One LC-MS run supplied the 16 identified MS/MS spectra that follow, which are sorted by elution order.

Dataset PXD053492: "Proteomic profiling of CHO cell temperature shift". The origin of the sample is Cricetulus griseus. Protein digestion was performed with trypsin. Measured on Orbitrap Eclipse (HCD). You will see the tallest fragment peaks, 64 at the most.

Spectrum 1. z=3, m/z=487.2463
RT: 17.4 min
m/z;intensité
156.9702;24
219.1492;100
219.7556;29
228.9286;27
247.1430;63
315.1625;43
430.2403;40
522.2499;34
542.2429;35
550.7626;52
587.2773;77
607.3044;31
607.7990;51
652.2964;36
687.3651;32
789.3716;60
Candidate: VFLGNSDNNSHKK
Conf.: 90%
Bond coverage: 3 of 12
Interpreted peaks: 522.2499 (y9++), 550.7626 (y10++), 607.3044 (y11++), 247.1430 (b2), 542.2429 (y10-NH3++), 219.1492 (a2)

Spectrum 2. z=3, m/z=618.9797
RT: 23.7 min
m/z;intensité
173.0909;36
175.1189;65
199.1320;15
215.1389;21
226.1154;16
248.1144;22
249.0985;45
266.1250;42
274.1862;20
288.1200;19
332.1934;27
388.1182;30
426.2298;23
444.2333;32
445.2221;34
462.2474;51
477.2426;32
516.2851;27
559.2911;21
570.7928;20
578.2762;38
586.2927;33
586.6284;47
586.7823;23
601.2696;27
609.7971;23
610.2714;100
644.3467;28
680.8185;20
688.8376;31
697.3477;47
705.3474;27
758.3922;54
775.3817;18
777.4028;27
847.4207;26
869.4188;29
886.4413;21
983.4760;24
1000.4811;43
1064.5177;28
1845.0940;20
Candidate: QHPVPPAQNQNQNQVR
Conf.: 99%
Bond coverage: 10 of 15
Interpreted peaks: 175.1189 (y1), 274.1862 (y2), 516.2851 (y4), 644.3467 (y5), 758.3922 (y6), 886.4413 (y7), 1000.4811 (y8), 697.3477 (y12++), 266.1250 (b2), 462.2474 (b4), 559.2911 (b5), 869.4188 (y7-NH3), 983.4760 (y8-NH3), 688.8376 (y12-NH3++), 248.1144 (b2-H2O), 249.0985 (b2-NH3), 444.2333 (b4-H2O), 445.2221 (b4-NH3)

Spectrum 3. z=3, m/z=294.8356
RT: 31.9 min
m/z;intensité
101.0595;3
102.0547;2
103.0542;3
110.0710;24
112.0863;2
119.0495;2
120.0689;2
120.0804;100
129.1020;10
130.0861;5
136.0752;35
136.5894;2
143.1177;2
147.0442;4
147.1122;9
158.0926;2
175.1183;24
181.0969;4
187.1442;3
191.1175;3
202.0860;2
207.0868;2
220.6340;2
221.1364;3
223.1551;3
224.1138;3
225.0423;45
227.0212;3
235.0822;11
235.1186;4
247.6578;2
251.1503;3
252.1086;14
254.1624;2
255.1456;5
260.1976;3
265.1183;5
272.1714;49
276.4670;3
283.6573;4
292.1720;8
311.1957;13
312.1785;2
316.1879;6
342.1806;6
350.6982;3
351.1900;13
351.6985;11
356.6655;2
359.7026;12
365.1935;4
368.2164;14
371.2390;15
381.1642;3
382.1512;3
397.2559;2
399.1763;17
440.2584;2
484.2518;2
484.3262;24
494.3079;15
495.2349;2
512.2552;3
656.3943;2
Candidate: FNHLVPR
Conf.: 99%
Bond coverage: 6 of 6
Interpreted peaks: 175.1183 (y1), 272.1714 (y2), 136.5894 (y2++), 371.2390 (y3), 484.3262 (y4), 311.1957 (y5++), 368.2164 (y6++), 399.1763 (b3), 512.2552 (b4), 158.0926 (y1-NH3), 254.1624 (y2-H2O), 255.1456 (y2-NH3), 359.7026 (y6-NH3++), 381.1642 (b3-H2O), 382.1512 (b3-NH3), 495.2349 (b4-NH3), 223.1551 (internal-HL-CO), 224.1138 (internal-NH-CO), 251.1503 (internal-HL), 252.1086 (internal-NH), 365.1935 (internal-NHL), 110.0710 (immonium H), 112.0863 (immonium R-NH3), 120.0804 (immonium F)

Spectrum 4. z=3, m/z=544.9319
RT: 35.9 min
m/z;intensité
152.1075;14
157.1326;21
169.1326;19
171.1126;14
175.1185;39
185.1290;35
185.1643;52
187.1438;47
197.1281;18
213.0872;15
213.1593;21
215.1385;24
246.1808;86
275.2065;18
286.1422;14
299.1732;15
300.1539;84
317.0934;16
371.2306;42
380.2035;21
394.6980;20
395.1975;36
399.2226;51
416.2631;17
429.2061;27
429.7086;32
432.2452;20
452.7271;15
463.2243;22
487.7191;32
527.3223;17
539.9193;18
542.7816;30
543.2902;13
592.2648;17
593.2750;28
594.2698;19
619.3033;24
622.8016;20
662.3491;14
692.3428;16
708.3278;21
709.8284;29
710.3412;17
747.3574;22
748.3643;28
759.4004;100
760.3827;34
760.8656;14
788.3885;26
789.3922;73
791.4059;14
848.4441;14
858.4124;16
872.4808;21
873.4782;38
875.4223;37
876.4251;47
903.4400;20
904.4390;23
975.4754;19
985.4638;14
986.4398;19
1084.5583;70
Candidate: LTSSC[+57.0215]PDLPSQGDKK
Conf.: 99%
Bond coverage: 7 of 14
Interpreted peaks: 275.2065 (y2), 662.3491 (y6), 759.4004 (y7), 380.2035 (y7++), 872.4808 (y8), 1084.5583 (y10), 542.7816 (y10++), 622.8016 (y11++), 709.8284 (y13++), 215.1385 (b2), 197.1281 (b2-H2O), 187.1438 (a2), 429.2061 (internal-QGDK)
Probably co-isolated: IANPVEGSSGR [z=2] - 175.1185 (y1), 185.1290 (b2), 299.1732 (b3), 463.2243 (y5), 592.2648 (y6), 788.3885 (y8)

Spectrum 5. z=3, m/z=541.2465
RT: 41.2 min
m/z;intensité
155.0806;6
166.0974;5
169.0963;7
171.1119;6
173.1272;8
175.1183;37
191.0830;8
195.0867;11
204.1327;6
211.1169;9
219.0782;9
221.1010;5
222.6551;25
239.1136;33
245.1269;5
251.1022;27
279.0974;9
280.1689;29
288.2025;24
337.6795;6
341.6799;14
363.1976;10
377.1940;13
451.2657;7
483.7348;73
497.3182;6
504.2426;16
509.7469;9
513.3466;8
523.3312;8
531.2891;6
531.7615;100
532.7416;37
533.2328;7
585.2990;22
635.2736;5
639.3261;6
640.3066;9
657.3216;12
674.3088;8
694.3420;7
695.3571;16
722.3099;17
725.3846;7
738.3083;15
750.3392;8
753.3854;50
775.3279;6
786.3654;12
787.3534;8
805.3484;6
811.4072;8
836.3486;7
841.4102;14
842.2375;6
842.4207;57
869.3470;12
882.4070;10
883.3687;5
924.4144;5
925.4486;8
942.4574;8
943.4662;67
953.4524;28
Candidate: LGREEPAM[+15.9949]SMDANGK
Conf.: 85%
Alternative assignments: LGREEPAMSM[+15.9949]DANGK 15%
Bond coverage: 9 of 14
Interpreted peaks for the first candidate: 204.1327 (y2), 504.2426 (y5), 635.2736 (y6), 722.3099 (y7), 869.3470 (y8), 171.1119 (b2), 585.2990 (b5), 341.6799 (b6++), 753.3854 (b7), 377.1940 (b7++), 738.3083 (b14++), 805.3484 (y8-CH4SO), 882.4070 (b8-H2O)

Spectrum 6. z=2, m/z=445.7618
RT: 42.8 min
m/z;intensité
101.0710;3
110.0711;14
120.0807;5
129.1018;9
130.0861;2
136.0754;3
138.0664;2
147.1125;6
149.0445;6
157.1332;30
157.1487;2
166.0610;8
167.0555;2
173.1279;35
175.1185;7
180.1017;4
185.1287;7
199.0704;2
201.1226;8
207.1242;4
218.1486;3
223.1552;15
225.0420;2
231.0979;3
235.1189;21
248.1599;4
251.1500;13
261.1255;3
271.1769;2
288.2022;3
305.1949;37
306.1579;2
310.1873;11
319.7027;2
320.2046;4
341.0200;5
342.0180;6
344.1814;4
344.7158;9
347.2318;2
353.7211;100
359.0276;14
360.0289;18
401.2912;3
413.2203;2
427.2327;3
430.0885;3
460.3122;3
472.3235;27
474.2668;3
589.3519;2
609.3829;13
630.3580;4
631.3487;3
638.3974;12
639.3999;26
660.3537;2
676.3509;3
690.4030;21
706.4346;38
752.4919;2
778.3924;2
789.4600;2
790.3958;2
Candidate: TVTELVTK
Conf.: 90%
Bond coverage: 6 of 7
Interpreted peaks: 147.1125 (y1), 248.1599 (y2), 347.2318 (y3), 460.3122 (y4), 589.3519 (y5), 690.4030 (y6), 201.1226 (b2), 129.1018 (y1-H2O), 130.0861 (y1-NH3), 173.1279 (a2)

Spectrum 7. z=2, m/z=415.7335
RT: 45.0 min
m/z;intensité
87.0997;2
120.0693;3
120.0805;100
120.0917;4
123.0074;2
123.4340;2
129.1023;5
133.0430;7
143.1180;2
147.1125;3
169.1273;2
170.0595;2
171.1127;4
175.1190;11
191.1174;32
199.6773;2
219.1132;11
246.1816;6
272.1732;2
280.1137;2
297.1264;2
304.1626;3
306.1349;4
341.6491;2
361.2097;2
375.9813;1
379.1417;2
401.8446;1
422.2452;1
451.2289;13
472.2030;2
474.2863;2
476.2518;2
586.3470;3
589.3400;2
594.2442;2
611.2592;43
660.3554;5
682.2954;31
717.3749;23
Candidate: LGGELDVK
Conf.: 90%
Bond coverage: 6 of 7
Interpreted peaks: 147.1125 (y1), 246.1816 (y2), 361.2097 (y3), 474.2863 (y4), 660.3554 (y6), 717.3749 (y7), 171.1127 (b2), 129.1023 (y1-H2O), 143.1180 (a2)

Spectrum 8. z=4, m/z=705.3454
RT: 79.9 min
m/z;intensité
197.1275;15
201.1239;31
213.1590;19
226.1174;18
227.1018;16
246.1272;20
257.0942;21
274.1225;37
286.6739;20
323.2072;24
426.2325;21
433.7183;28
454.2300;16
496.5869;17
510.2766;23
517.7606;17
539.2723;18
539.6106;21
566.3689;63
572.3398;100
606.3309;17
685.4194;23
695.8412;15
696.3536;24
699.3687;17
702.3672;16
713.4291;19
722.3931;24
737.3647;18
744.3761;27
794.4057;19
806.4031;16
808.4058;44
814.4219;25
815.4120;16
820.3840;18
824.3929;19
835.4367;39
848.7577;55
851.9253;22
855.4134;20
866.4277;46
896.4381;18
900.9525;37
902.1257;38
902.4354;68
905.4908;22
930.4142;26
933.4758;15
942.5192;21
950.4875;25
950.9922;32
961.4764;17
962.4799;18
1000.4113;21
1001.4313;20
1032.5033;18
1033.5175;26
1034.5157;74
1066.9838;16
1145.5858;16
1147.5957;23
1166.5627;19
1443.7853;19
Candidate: IHGGQLMSVSSSFPVEGAPAPQMPHTR
Conf.: 90%
Bond coverage: 9 of 26
Interpreted peaks: 510.2766 (y4), 866.4277 (y7), 433.7183 (y7++), 1034.5157 (y9), 517.7606 (y9++), 695.8412 (y13++), 744.3761 (y14++), 496.5869 (y14+++), 902.4354 (y26+++), 606.3309 (b6), 737.3647 (b7), 824.3929 (b8), 896.4381 (y17-NH3++), 1032.5033 (y20-H2O++), 806.4031 (b8-H2O), 1166.5627 (b12-H2O), 820.3840 (b16-NH3++), 226.1174 (internal-GAP), 454.2300 (internal-PVEGA)
Probably co-isolated: LC[+57.0215]YNSDHENLKPQYLEQLPSQLK [z=4] - 274.1225 (b2), 572.3398 (y5), 685.4194 (y6), 942.5192 (y8), 1443.7853 (y12)

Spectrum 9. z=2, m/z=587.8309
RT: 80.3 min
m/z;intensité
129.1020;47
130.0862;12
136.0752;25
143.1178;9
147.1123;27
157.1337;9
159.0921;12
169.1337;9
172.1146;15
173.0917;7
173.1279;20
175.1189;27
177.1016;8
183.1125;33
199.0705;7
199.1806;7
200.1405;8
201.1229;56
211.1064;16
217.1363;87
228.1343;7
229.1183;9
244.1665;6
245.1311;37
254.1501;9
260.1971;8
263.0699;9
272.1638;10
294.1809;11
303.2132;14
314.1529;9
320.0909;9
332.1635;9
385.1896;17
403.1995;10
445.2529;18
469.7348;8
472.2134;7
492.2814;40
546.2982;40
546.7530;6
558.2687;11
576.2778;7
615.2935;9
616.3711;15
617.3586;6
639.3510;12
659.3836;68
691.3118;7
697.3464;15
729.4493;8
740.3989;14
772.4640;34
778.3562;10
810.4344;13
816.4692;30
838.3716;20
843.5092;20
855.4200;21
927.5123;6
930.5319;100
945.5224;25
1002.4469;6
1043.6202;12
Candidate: MLSAILTGVNR
Conf.: 99%
Bond coverage: 8 of 10
Interpreted peaks: 175.1189 (y1), 445.2529 (y4), 546.2982 (y5), 659.3836 (y6), 772.4640 (y7), 843.5092 (y8), 930.5319 (y9), 1043.6202 (y10), 245.1311 (b2), 332.1635 (b3), 403.1995 (b4), 314.1529 (b3-H2O), 385.1896 (b4-H2O), 217.1363 (a2), 173.1279 (internal-LS-CO), 183.1125 (internal-LS-H2O), 201.1229 (internal-LS)

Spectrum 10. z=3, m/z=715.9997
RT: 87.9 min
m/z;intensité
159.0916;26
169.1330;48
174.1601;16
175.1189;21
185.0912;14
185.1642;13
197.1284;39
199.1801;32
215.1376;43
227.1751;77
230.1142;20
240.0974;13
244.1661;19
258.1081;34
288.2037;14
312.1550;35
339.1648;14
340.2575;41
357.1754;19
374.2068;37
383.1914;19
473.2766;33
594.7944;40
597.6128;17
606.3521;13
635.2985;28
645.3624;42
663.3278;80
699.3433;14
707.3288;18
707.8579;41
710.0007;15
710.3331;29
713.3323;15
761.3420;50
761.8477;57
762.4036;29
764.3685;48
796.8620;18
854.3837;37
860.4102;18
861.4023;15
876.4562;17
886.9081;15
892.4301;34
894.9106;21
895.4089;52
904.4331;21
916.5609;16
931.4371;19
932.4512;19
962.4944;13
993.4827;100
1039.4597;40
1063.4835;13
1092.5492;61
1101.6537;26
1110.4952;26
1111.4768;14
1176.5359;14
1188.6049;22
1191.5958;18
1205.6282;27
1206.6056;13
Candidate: EIPVDAPWQAPHAEEWDR
Conf.: 90%
Bond coverage: 7 of 17
Interpreted peaks: 175.1189 (y1), 1039.4597 (y8), 1110.4952 (y9), 761.3420 (y12++), 796.8620 (y13++), 854.3837 (y14++), 635.2985 (y16+++), 894.9106 (y15-H2O++), 895.4089 (y15-NH3++), 215.1376 (a2), 710.0007 (precursor-H2O+++), 710.3331 (precursor-NH3+++), 312.1550 (internal-PVD), 383.1914 (internal-PVDA), 159.0916 (immonium W), 761.8477 (y12++ 13C)
Probably co-isolated: QEVPSWLENMAFEHHYK [z=3] - 258.1081 (b2), 357.1754 (b3), 713.3323 (y5), 860.4102 (y6), 931.4371 (y7)

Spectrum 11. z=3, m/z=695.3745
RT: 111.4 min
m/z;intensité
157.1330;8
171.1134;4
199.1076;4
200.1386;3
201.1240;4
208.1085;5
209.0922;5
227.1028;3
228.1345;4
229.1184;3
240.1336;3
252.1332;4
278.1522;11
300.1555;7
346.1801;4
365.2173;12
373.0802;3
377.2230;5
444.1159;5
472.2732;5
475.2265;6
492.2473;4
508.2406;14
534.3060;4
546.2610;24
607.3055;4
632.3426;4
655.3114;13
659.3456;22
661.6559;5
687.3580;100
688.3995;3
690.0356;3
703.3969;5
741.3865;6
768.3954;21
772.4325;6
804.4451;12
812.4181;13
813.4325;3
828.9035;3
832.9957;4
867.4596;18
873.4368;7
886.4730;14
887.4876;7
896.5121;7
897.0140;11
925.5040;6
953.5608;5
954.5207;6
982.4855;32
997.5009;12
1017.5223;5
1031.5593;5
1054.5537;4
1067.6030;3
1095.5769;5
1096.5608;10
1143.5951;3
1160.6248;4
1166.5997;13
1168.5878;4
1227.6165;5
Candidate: EKLSPLTANLMNLLAENGR
Conf.: 90%
Bond coverage: 8 of 18
Interpreted peaks: 346.1801 (y3), 475.2265 (y4), 546.2610 (y5), 659.3456 (y6), 772.4325 (y7), 886.4730 (y8), 1017.5223 (y9), 954.5207 (b9), 1067.6030 (b10), 534.3060 (b10++), 1227.6165 (y11-NH3), 240.1336 (b2-H2O)
Probably co-isolated: QPALDVLYDVMK [z=2] - 278.1522 (y2), 377.2230 (y3), 492.2473 (y4), 655.3114 (y5), 768.3954 (y6), 867.4596 (y7), 982.4855 (y8), 1095.5769 (y9)

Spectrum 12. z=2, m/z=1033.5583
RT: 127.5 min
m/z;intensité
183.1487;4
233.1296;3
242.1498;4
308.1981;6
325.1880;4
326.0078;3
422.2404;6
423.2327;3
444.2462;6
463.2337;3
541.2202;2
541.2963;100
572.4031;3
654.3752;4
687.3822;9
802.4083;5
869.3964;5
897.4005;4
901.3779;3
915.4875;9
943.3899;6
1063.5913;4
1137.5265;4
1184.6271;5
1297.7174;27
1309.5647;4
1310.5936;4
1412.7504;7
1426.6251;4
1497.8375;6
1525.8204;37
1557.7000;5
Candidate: LDPHPELLPELSALPPINT
Conf.: 90%
Bond coverage: 6 of 18
Interpreted peaks: 444.2462 (y4), 541.2963 (y5), 654.3752 (y6), 463.2337 (b4), 802.4083 (b7), 915.4875 (b8), 1412.7504 (b13), 1525.8204 (b14), 1497.8375 (a14), 308.1981 (internal-LPP), 325.1880 (internal-PIN), 422.2404 (internal-PPIN), 687.3822 (internal-PHPELL)

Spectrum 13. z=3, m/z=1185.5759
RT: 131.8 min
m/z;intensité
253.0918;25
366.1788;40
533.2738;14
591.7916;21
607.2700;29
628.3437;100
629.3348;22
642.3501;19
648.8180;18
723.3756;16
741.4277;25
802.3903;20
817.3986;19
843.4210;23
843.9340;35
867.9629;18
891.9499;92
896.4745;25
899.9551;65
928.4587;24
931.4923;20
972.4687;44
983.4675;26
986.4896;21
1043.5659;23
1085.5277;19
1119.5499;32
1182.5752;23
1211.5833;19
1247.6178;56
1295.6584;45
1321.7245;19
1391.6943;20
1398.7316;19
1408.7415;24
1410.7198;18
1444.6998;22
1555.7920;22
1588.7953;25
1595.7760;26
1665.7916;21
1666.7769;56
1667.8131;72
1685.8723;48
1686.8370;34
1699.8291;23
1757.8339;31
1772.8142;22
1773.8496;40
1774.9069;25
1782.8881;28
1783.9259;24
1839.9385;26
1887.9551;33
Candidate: DHLPPPGEEPLILM[+15.9949]C[+57.0215]GPPPMIQFAC[+57.0215]LPNLER
Conf.: 90%
Bond coverage: 14 of 30
Interpreted peaks: 628.3437 (y5), 741.4277 (y6), 1119.5499 (y9), 1247.6178 (y10), 1588.7953 (y13), 1685.8723 (y14), 843.4210 (y14++), 1782.8881 (y15), 891.9499 (y15++), 1839.9385 (y16), 253.0918 (b2), 366.1788 (b3), 1182.5752 (b11), 591.7916 (b11++), 1295.6584 (b12), 1408.7415 (b13), 1555.7920 (b14), 1772.8142 (b16), 1667.8131 (y14-H2O), 607.2700 (internal-PPPGEE)

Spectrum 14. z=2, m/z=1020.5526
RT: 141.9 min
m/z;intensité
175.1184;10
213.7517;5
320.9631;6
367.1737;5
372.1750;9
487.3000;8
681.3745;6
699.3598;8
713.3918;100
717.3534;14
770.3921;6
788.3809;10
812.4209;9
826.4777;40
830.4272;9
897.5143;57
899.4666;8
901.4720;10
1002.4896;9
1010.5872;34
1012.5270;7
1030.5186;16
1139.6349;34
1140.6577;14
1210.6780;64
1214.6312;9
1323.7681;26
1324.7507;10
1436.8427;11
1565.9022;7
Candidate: MTLEELLAEIALPEAQLR
Conf.: 99%
Bond coverage: 11 of 17
Interpreted peaks: 175.1184 (y1), 487.3000 (y4), 713.3918 (y6), 826.4777 (y7), 897.5143 (y8), 1010.5872 (y9), 1139.6349 (y10), 1210.6780 (y11), 1323.7681 (y12), 1436.8427 (y13), 1565.9022 (y14), 717.3534 (b6), 830.4272 (b7), 901.4720 (b8), 1030.5186 (b9), 1214.6312 (b11), 812.4209 (b7-H2O), 372.1750 (internal-LEE)

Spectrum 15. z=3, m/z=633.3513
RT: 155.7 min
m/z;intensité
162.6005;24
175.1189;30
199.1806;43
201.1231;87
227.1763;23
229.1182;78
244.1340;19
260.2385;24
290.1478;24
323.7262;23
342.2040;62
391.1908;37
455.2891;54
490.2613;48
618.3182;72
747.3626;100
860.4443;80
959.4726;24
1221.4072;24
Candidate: DLLLLLDEILEQVTDR
Conf.: 99%
Bond coverage: 10 of 15
Interpreted peaks: 175.1189 (y1), 290.1478 (y2), 391.1908 (y3), 490.2613 (y4), 618.3182 (y5), 747.3626 (y6), 860.4443 (y7), 229.1182 (b2), 342.2040 (b3), 455.2891 (b4), 201.1231 (a2), 199.1806 (internal-LL-CO), 227.1763 (internal-LL)

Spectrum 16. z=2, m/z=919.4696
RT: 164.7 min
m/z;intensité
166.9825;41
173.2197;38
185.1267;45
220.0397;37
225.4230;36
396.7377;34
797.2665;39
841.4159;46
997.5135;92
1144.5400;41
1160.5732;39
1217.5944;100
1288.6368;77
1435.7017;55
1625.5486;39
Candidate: ALAFFAGYGVTLSMAYR
Conf.: 90%
Bond coverage: 7 of 16
Interpreted peaks: 1160.5732 (y10), 1217.5944 (y11), 1288.6368 (y12), 1435.7017 (y13), 185.1267 (b2), 841.4159 (b8), 997.5135 (b10)